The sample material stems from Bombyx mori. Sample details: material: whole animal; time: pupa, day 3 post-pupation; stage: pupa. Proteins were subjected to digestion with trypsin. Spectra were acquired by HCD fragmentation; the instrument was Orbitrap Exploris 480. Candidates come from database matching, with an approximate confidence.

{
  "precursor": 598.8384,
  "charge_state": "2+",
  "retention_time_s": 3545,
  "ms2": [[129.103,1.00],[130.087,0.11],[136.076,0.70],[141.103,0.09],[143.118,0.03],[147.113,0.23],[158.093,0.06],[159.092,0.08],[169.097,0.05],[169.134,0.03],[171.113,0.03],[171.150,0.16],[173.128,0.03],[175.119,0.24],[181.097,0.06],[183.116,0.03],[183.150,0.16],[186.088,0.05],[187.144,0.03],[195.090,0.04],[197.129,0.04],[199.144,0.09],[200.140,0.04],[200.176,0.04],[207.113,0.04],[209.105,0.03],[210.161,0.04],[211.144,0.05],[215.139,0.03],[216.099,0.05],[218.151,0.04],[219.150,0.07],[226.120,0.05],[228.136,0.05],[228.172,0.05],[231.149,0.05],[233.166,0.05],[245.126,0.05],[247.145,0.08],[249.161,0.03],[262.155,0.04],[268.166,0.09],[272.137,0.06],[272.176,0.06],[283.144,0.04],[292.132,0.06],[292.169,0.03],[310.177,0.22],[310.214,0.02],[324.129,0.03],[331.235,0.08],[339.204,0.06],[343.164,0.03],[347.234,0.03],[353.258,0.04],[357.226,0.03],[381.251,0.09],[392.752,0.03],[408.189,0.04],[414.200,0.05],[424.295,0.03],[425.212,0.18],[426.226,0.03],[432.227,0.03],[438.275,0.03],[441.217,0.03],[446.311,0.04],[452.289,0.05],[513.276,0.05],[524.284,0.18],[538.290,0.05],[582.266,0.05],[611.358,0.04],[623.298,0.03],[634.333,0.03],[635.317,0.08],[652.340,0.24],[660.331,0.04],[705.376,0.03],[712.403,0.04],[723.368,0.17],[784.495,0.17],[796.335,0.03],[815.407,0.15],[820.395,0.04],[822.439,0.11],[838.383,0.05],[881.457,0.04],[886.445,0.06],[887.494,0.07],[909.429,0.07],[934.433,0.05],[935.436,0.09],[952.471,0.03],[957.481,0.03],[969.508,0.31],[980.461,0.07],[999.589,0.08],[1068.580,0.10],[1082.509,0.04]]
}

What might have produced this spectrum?
KVFVANLDYK (secure)

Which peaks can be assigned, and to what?
129.103: y(1)-H2O
130.087: y(1)-NH3
136.076: imm. Y
147.113: y(1)
200.176: a(2)
210.161: b(2)-H2O
211.144: b(2)-NH3
228.172: b(2)
292.169: y(2)-H2O
310.177: y(2)
343.164: internal NLD
357.226: b(3)-H2O
414.200: internal ANLD
432.227: internal FVAN
538.290: y(4)
652.340: y(5)
723.368: y(6)
822.439: y(7)
887.494: b(8)
952.471: y(8)-NH3
969.508: y(8)
1068.580: y(9)